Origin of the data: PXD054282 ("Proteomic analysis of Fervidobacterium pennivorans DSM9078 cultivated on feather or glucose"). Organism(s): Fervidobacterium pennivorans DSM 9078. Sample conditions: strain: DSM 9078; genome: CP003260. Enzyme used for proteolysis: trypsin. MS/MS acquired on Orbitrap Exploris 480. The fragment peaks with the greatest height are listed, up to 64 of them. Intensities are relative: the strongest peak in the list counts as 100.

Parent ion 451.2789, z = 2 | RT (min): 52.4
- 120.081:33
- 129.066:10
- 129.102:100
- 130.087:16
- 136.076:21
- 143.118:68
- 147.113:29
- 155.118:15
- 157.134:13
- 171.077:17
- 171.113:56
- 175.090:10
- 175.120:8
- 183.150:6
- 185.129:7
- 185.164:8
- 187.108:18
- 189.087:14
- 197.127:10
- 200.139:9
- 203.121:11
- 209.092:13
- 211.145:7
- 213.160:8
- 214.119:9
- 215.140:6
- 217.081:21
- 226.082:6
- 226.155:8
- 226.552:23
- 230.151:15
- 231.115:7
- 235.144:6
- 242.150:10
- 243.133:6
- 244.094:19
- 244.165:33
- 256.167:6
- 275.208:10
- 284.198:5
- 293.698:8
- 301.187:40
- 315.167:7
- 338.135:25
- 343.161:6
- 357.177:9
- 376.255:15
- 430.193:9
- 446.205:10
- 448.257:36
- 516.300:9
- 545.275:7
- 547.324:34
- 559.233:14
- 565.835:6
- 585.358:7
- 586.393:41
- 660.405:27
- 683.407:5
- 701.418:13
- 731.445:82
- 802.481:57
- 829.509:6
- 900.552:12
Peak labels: 120.081 -> immonium F; 129.102 -> y1-H2O; 130.087 -> y1-NH3; 143.118 -> a2; 147.113 -> y1; 157.134 -> int AI-CO; 171.113 -> b2; 185.129 -> int AI; 185.164 -> int IV-CO; 213.160 -> int IV; 226.155 -> y2-H2O; 242.150 -> b3; 244.165 -> y2; 256.167 -> int AAI; 284.198 -> int AIV; 301.187 -> y3; 448.257 -> y4; 547.324 -> y5; 660.405 -> y6; 731.445 -> y7; 802.481 -> y8
First choice: VAAIVFGPK (99%)
Modified residues: none; Cleavages seen: 8 of 8; Source protein: Response regulator consisting of a CheY-like receiver domain and a Fis-type HTH domain protein (Ferpe_0854, H9UBS6); Protein's organism: Fervidobacterium pennivorans; Precursor neutral mass: 900.543 Da; Order taken from the database: none